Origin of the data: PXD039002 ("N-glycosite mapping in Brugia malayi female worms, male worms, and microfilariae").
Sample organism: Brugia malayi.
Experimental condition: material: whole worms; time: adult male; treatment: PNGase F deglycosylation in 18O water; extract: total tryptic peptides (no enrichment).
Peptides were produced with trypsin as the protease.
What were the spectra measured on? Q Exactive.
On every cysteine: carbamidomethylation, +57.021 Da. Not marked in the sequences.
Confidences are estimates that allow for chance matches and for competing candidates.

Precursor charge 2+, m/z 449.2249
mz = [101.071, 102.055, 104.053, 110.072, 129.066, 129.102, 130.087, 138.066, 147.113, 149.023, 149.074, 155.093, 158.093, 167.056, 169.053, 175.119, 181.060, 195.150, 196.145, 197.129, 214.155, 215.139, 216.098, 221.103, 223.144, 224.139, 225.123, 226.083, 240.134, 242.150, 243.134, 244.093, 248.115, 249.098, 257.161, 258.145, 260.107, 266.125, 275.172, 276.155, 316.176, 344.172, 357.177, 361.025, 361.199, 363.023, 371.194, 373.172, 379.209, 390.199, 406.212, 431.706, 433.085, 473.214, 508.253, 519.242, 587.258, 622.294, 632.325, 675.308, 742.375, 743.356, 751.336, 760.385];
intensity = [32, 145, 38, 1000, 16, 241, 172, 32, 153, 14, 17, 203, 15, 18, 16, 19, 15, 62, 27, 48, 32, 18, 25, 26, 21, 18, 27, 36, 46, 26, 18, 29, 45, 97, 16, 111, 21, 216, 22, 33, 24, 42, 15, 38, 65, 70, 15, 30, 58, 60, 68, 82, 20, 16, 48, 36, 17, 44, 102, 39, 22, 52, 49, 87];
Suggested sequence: HQLENEK (near certain, 99%)
PTMs: none
Molecular formula: C37H60N12O14
Calculated monoisotopic mass: 896.4352 Da
Organism: Brugia malayi
Precursor neutral mass: 896.435 Da
Fragment assignments: 110.07 [immonium H] | 129.10 [y1-H2O+] | 266.13 [b2+] | 130.09 [y1-NH3+] | 147.11 [y1+] | 102.06 [immonium E] | 258.15 [y2-H2O+] | 632.33 [y5+] | 249.10 [b2-NH3+] | 760.39 [y6+] | 361.20 [b3-H2O+] | 390.20 [y3+] | 379.21 [b3+] | 743.36 [y6-NH3+] | 751.34 [b6+] | 508.25 [b4+] | 248.12 [b2-H2O+] | 622.29 [b5+] | 226.08 [int(EN-H2O)] | 519.24 [y4+] | 276.16 [y2+] | 214.16 [int(QL-CO)] | 101.07 [immonium Q] | 373.17 [y3-NH3+] | 244.09 [int(EN)] | 225.12 [int(LE-H2O)] | 242.15 [int(QL)] | 216.10 [int(EN-CO)] | 742.38 [y6-H2O+] | 215.14 [int(LE-CO)] | 243.13 [int(LE)] | 371.19 [int(QLE)] | 357.18 [int(LEN)]